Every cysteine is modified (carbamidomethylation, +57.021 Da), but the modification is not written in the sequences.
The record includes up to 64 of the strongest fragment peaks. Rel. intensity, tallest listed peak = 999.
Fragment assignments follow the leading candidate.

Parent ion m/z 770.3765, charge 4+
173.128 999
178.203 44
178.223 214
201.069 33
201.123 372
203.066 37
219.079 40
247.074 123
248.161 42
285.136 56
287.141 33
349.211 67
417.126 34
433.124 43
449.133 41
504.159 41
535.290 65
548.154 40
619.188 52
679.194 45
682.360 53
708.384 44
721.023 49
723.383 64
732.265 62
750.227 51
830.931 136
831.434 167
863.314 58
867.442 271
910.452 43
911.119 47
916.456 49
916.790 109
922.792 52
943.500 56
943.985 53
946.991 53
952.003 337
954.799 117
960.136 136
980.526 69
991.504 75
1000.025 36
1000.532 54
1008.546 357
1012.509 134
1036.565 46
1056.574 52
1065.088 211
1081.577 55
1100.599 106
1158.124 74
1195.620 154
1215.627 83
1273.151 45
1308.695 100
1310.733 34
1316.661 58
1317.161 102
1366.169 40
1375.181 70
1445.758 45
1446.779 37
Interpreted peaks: [(248.161, "y(2) +TK"), (349.211, "y(3) +T"), (535.290, "y(4) +W"), (682.360, "y(5) +F"), (867.442, "y(7) +GQ"), (980.526, "y(8) +L"), (1081.577, "y(9) +T"), (1195.620, "y(10) +N"), (1308.695, "y(11) +I"), (1445.758, "y(12) +H"), (723.383, "y(12)++"), (830.931, "y(14)++ +SQ"), (952.003, "y(15)++ +K[GG]"), (1008.546, "y(16)++ +L"), (1065.088, "y(17)++ +L"), (1100.599, "y(18)++ +A"), (1158.124, "y(19)++ +D"), (1215.627, "y(20)++ +D"), (1273.151, "y(21)++ +D"), (1316.661, "y(22)++ +S"), (916.456, "y(23)+++ +D"), (960.136, "y(24)+++ +M"), (201.123, "b(2) +SL"), (943.500, "y(15)-NH3++"), (1000.025, "y(16)-NH3++"), (1056.574, "y(17)-NH3++"), (173.128, "a(2)"), (203.066, "int(DS)"), (219.079, "int(MD-CO)"), (247.074, "int(MD)"), (417.126, "int(DDDA)"), (433.124, "int(DSDD)"), (449.133, "int(MDSD)"), (831.434, "y(14)++ isotope"), (916.790, "y(23)+++ isotope"), (1000.532, "y(16)-NH3++ isotope"), (1317.161, "y(22)++ isotope")]
Rank 1: SLMDSDDDALLK[GG]SQHINTLGQFWTTK
Certainty: 99%
Precursor mass error: +0.2 ppm; Bond coverage: 21 of 25; Species: Homo sapiens; Neutral mass: 3077.477 Da; Residues the ladder does not order: S1-L2, S13-Q14, G20-Q21, T25-K26

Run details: The sample derives from Homo sapiens. Recorded for this sample: strain: HEK293T; material: cells; genotype: mysterin wild type overexpression; extract: K-ε-GG ubiquitin remnant peptide enrichment. Peptides were generated by digestion with trypsin. The instrument was Orbitrap Fusion Lumos, and the fragmentation method was HCD.